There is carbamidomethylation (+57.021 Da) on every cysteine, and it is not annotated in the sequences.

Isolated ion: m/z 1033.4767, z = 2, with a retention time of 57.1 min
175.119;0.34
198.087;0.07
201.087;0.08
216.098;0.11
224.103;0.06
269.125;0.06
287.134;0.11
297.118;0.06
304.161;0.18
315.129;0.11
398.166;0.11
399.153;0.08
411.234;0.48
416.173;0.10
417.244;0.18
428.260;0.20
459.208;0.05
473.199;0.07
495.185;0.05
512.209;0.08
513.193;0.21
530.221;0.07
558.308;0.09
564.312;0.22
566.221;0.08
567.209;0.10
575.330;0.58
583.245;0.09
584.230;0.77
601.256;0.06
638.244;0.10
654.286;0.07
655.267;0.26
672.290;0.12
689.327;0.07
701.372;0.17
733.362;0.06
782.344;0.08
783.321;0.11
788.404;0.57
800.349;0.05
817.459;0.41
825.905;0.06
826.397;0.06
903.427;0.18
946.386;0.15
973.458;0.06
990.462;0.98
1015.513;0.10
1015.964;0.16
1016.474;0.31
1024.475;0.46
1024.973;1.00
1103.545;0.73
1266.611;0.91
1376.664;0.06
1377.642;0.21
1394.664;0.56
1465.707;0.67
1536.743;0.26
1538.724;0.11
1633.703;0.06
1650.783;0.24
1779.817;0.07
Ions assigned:
precursor-NH3++: 1024.973
y8: 990.462
y10: 1266.611
b6-NH3: 584.230
y9: 1103.545
y12: 1465.707
y6: 788.404
y11: 1394.664
precursor-H2O++: 1024.475
y1: 175.119
b7-NH3: 655.267
y13: 1536.743
y14: 1650.783
y4: 564.312
y11-NH3: 1377.642
b5-NH3: 513.193
y7: 903.427
y2: 304.161
y3: 417.244
y5: 701.372
b9-NH3: 946.386
b7: 672.290
b3: 287.134
b2: 216.098
b4-H2O: 398.166
b8-NH3: 783.321
internal AEN: 315.129
b4: 416.173
b6-H2O: 583.245
b4-NH3: 399.153
b5-H2O: 512.209
internal AE: 201.087
b8-H2O: 782.344
b5: 530.221
y11-NH3++: 689.327
y15: 1779.817
b7-H2O: 654.286
b2-H2O: 198.087
y14++: 825.905
y11-H2O: 1376.664
b3-H2O: 269.125
internal AEN-H2O: 297.118
y12++: 733.362
b6: 601.256
b8: 800.349
Assignment: QSAENAAQYISDSHFIER
Chance of being right: 0.90
Runners-up: none found
Modified residues: none
Molecular formula: C88H132N26O32
Bond coverage: 16 of 17
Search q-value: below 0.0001
Neutral mass: 2064.939 Da
Stretches of unproven order: Q1-S2

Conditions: Species: Nasonia vitripennis. Enzyme: trypsin. MS/MS acquired on Q Exactive HF.